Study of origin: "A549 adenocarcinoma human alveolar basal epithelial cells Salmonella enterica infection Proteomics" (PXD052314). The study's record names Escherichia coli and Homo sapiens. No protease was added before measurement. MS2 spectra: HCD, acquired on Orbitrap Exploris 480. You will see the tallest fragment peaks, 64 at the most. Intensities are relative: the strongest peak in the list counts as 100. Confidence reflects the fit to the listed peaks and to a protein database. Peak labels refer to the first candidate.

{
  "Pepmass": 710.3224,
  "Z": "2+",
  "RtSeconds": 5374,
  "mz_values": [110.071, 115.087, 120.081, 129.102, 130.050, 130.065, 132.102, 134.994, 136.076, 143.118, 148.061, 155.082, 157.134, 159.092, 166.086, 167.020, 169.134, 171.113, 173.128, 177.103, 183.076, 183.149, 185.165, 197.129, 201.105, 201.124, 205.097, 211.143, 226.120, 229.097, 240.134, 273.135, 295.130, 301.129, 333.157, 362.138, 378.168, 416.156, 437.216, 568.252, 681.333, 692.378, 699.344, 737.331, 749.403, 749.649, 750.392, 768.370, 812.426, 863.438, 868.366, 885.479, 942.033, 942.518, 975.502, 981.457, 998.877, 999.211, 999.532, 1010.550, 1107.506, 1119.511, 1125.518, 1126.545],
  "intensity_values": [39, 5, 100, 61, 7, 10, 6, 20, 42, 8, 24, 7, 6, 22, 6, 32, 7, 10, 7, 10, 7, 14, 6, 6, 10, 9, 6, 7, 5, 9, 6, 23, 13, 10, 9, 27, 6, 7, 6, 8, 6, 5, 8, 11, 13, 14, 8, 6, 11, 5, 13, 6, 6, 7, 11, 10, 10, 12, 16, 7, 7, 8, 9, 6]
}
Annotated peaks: {"148.061": "y1 +E", "295.130": "y2 +F", "1119.511": "y10", "301.129": "b2 +NW", "416.156": "b3 +D", "737.331": "b6 +IAH", "868.366": "b7 +M", "981.457": "b8 +I", "1125.518": "b10 +SG", "130.050": "y1-H2O", "1107.506": "b10-H2O", "273.135": "a2", "437.216": "int(DIAH)", "110.071": "imm H", "120.081": "imm F", "159.092": "imm W"}
Peptide call: NWDIAHMISGFE (very strong)
PTMs: none
Molecular formula: C64H90N16O19S
Theoretical neutral mass: 1418.6289 Da
Precursor error: +1.0 ppm
Bond coverage: 7 of 11
Protein match: Proteasome subunit beta type-4 (PSMB4, P28070)
Protein's organism: Homo sapiens
Neutral mass: 1418.630 Da
Residues whose order the peaks leave open: N1-W2, I4-H6, S9-G10